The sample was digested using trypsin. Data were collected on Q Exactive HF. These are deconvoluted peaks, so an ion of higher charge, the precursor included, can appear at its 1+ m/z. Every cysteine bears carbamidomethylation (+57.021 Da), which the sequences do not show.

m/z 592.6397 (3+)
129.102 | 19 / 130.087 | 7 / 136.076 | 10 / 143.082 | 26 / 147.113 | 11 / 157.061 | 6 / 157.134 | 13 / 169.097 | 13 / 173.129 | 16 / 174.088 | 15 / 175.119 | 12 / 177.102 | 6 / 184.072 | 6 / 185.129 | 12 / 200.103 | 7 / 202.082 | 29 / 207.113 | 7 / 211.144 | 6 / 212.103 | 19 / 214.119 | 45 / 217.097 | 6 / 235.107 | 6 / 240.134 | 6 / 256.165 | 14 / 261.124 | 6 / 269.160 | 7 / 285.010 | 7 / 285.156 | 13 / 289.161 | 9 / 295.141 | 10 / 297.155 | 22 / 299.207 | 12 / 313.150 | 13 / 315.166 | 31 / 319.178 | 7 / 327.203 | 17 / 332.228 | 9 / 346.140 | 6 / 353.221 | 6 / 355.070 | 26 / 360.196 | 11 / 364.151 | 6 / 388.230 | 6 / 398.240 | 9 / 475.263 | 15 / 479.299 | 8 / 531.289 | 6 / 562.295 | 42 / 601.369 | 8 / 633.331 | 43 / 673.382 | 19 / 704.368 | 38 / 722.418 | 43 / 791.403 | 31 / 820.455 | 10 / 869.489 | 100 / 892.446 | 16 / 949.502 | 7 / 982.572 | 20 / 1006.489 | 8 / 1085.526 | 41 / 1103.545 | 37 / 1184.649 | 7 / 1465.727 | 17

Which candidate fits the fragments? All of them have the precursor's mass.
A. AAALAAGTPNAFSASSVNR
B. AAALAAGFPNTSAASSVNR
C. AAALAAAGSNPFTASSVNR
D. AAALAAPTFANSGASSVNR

B (AAALAAGFPNTSAASSVNR). A count of matched b and y ions gives 10 for A, 15 for B, 10 for C and 10 for D.

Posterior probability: 99%
Fragment matches: 175.119 (y1 +R); 289.161 (y2 +N); 388.230 (y3 +V); 475.263 (y4 +S); 562.295 (y5 +S); 633.331 (y6 +A); 704.368 (y7 +A); 791.403 (y8 +S); 892.446 (y9 +T); 1006.489 (y10 +N); 1103.545 (y11 +P); 143.082 (b2 +AA); 214.119 (b3 +A); 327.203 (b4 +L); 398.240 (b5 +A); 1085.526 (y11-H2O); 299.207 (a4); 200.103 (internal AAG); 256.165 (internal AAL); 295.141 (internal PNT-H2O); 313.150 (internal PNT)